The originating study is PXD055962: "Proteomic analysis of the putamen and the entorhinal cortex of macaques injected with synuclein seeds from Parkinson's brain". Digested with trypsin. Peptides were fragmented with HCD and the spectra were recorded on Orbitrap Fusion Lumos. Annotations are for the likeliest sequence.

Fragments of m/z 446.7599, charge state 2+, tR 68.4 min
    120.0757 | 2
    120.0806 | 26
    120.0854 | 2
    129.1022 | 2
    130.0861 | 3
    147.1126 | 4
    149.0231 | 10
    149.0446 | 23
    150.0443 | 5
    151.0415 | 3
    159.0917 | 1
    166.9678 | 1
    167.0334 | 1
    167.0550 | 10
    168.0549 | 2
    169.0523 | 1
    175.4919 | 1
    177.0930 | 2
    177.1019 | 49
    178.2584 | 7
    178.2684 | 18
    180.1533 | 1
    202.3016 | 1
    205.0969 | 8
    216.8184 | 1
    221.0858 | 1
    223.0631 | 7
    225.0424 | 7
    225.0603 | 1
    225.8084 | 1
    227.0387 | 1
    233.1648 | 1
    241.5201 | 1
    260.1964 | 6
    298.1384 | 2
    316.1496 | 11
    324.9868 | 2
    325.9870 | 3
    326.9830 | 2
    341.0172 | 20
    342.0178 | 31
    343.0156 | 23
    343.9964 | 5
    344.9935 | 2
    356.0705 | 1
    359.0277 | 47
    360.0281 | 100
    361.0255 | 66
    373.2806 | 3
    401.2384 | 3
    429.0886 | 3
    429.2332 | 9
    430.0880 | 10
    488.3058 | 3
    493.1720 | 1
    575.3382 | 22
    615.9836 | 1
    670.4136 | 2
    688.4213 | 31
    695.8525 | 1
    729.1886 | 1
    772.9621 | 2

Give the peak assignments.
147.1126 [y1 +K] | 260.1964 [y2 +L] | 373.2806 [y3 +L] | 488.3058 [y4 +D] | 575.3382 [y5 +S] | 688.4213 [y6 +L] | 205.0969 [b2 +GF] | 129.1022 [y1-H2O] | 130.0861 [y1-NH3] | 670.4136 [y6-H2O] | 177.1019 [a2] | 298.1384 [LSD-H2O internal] | 316.1496 [LSD internal] | 429.2332 [LSDL internal] | 120.0806 [imm(F)]

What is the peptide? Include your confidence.
GFLSDLLK
Estimated probability: 99%
Other candidates: nothing close

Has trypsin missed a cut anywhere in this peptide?
No site was missed.